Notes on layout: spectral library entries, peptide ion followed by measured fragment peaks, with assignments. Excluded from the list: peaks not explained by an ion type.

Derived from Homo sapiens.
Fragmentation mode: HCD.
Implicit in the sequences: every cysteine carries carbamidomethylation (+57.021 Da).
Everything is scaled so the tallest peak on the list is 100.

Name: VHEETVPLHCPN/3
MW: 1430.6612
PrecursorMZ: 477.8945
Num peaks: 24
110.071 31 H immonium
213.087 7 y2-NH3
230.114 20 y2
237.135 43 b2
298.098 25 internal HC
348.203 23 internal PLH
360.660 40 y6-NH3++
366.179 17 b3
369.174 65 y6++
390.145 23 y3
411.182 13 internal LHC
467.227 8 a4
495.221 35 b4
497.198 9 internal HEET
508.234 59 internal PLHC
527.205 18 y4
568.272 9 a5
578.257 75 b5-H2O
596.268 100 b5
640.289 7 y5
677.329 20 b6-H2O
695.341 14 b6
720.313 26 y6-NH3
737.341 85 y6
Posterior probability: 0.99

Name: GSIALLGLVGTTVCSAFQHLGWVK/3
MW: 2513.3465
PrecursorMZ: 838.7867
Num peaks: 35
129.102 12 y1-H2O
147.113 15 y1
185.129 17 internal IA
240.134 54 b3-H2O
246.181 17 y2
258.145 50 b3
284.196 17 internal LLG
301.187 13 a4
311.171 32 b4-H2O
329.182 70 b4
414.272 24 a5
424.255 44 b5-H2O
442.266 46 b5
489.281 34 y4
537.339 24 b6-H2O
602.365 15 y5
612.374 13 b7
739.424 22 y6
817.406 13 y14++
817.911 17 y14++ isotope
845.921 52 y15++
895.458 44 y16++
951.999 15 y17++
971.512 13 y18-H2O++
980.510 75 y18++
981.010 100 y18++ isotope
1014.556 21 y8
1037.052 33 y19++
1037.553 55 y19++ isotope
1085.587 17 y9
1172.623 30 y10
1332.651 56 y11
1431.718 20 y12
1532.764 17 y13
1690.838 18 y15
Posterior probability: 0.99